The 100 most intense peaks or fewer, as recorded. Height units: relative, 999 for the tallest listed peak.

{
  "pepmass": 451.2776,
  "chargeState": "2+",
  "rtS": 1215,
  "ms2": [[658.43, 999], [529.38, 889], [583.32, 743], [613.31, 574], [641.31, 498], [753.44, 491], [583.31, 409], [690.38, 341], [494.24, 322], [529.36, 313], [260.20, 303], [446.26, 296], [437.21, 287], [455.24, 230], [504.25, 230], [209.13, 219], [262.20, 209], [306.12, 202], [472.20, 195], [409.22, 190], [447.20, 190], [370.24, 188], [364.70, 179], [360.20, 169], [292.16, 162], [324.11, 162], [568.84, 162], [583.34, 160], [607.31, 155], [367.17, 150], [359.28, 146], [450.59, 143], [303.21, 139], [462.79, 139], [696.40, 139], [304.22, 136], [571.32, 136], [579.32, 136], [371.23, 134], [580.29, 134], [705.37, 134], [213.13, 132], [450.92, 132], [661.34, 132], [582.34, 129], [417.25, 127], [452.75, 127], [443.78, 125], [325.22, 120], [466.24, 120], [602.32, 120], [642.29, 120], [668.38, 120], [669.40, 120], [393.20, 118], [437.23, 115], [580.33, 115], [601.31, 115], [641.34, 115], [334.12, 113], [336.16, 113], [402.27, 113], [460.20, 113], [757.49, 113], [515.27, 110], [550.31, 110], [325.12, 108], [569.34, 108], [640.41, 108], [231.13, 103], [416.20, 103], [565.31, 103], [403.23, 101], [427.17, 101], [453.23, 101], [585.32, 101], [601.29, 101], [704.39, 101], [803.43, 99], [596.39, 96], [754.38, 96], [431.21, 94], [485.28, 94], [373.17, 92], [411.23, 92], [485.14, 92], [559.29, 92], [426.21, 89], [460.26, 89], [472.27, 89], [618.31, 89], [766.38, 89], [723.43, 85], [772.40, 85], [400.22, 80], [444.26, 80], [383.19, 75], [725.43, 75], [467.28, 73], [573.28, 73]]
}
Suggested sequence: SGVELLKR
How sure: fairly confident
Other contenders: none
Elemental formula: C39H72N12O12; Precursor mass error: +1.5 ppm; Cleavages seen: 4 of 7; Measured neutral mass: 900.541 Da; Order not fixed by the main ion series: S1-G2, K7-R8
Fragment ions:
658.43 y5
529.38 y4
370.24 y6-H2O++
303.21 y2
757.49 y6
640.41 y5-H2O
373.17 b4

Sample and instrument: Sample from Caulobacter vibrioides NA1000. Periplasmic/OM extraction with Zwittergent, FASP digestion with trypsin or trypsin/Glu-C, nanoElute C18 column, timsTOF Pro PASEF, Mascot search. The peptides result from digestion with trypsin. Acquisition was done on timsTOF Pro.